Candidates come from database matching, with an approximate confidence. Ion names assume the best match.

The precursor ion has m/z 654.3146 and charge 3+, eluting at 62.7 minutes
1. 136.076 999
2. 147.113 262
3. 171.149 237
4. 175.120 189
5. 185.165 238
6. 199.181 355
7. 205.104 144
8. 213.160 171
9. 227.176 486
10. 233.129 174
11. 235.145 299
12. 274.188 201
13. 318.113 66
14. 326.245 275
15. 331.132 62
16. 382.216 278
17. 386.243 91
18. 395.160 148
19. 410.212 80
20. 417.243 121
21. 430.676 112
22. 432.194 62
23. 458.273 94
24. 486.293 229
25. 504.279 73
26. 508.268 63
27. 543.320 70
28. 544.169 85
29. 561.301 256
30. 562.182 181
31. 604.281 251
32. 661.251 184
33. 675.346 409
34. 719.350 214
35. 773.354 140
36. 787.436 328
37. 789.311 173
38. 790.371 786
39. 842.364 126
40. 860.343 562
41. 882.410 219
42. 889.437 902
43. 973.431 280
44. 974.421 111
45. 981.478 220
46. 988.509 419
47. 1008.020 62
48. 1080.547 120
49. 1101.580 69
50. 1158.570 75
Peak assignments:
147.113  y1
185.165  LV-CO internal
213.160  LV internal
318.113  b3
417.243  y4
504.279  y5
544.169  b5-H2O
561.301  y6
562.182  b5
661.251  b6
675.346  y7
789.311  b7
790.371  y8
860.343  b8
889.437  y9
973.431  b9
988.509  y10
1101.580  y11
Peptide call: MGEEDVQALVVDNGSGNVK, high, 99%
Precursor mass error: +0.6 ppm
Protein match: Actin-1 (ACT1, Q8I4X0)
Residues the ladder does not order: M1-E3, E4-D5, G16-V18

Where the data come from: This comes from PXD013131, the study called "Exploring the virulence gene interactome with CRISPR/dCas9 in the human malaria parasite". Source species: Plasmodium falciparum 3D7. Digest: trypsin. Recorded with HCD fragmentation (instrument: Q Exactive HF-X).